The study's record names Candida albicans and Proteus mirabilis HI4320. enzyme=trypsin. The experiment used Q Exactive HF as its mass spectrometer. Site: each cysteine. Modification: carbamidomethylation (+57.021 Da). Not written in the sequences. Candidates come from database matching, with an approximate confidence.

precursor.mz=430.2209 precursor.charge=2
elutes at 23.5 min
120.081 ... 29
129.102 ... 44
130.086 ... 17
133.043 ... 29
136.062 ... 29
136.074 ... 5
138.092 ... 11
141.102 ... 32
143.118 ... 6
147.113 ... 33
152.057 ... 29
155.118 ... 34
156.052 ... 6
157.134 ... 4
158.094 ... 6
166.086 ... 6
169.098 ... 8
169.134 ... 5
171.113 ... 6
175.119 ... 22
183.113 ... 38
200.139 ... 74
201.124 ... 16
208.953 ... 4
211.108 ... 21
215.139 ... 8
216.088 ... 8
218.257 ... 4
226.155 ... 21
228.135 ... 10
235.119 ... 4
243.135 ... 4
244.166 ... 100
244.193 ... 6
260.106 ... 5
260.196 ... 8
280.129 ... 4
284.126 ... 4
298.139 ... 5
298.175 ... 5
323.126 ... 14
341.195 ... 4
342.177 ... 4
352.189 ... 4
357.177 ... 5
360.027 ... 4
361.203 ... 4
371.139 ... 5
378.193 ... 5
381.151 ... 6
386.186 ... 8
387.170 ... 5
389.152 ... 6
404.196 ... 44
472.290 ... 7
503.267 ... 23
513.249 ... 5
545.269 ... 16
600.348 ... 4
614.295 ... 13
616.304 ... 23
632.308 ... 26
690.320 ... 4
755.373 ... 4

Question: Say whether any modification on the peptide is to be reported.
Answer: No, nothing to report.

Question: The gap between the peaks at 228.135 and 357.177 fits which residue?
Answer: Spacing 129.042 -> glutamate (E), residue mass 129.043.

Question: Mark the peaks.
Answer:
mz,ion
147.11,y(1)
244.17,y(2)
404.20,y(3)
503.27,y(4)
632.31,y(5)
228.14,b(2)
357.18,b(3)
129.10,y(1)-H2O
130.09,y(1)-NH3
226.16,y(2)-H2O
386.19,y(3)-H2O
387.17,y(3)-NH3
614.30,y(5)-H2O
211.11,b(2)-NH3
200.14,a(2)
371.14,internal EVC-H2O
389.15,internal EVC
133.04,imm C(cam)

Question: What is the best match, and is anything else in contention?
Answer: NLEVCPK (very strong)

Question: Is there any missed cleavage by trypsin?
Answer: Zero missed sites.

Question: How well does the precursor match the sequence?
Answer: Calculation gives m/z 430.2207, hence an error of +0.4 ppm.